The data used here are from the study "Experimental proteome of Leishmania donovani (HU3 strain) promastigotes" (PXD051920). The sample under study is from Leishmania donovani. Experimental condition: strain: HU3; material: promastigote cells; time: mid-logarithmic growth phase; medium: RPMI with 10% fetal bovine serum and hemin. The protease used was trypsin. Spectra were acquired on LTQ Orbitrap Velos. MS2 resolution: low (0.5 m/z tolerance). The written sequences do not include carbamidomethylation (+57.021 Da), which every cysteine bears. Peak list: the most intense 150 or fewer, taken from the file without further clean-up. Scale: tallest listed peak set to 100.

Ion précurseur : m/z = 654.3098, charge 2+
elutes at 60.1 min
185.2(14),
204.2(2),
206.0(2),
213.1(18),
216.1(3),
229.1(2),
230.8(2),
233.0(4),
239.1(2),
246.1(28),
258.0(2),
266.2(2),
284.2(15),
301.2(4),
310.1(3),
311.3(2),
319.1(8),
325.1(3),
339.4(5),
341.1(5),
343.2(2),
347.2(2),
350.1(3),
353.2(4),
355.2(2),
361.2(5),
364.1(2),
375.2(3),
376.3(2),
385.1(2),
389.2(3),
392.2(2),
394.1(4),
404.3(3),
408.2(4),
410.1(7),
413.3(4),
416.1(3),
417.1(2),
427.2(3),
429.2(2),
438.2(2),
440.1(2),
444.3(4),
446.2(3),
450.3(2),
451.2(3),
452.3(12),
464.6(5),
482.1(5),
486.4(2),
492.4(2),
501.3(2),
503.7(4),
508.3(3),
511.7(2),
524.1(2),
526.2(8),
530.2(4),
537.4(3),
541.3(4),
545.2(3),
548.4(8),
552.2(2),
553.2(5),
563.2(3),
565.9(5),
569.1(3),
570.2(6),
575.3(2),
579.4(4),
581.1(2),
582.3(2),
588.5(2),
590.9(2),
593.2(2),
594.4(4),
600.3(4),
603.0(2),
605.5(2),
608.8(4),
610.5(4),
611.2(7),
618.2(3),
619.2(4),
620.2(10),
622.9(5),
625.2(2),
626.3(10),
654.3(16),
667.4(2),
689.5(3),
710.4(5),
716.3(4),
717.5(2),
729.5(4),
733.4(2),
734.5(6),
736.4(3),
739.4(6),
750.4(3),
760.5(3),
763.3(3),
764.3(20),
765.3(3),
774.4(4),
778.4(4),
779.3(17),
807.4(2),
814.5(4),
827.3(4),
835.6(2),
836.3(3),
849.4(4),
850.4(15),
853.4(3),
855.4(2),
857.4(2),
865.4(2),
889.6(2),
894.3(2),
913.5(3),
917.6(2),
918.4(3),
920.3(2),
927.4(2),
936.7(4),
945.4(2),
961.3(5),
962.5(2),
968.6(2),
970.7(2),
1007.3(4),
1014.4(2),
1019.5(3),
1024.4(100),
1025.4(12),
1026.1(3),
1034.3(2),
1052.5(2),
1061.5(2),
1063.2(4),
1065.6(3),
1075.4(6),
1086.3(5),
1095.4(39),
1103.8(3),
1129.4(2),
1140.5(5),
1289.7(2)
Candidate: VIAPYNCEDAR
Estimated confidence: 0.99
Modifications: only the fixed ones
Chemical formula: C55H86N16O19S
Calculated monoisotopic mass: 1306.5976 Da
Intensity explained: 35%
Bonds covered: 5 of 10
Explained peaks: 185.2: a2, 213.1: b2, 246.1: y2, 266.2: b3-H2O, 284.2: b3, 353.2: a4, 361.2: y3, 764.3: y6, 765.3: y6 isotope, 1024.4: y8, 1025.4: y8 isotope, 1095.4: y9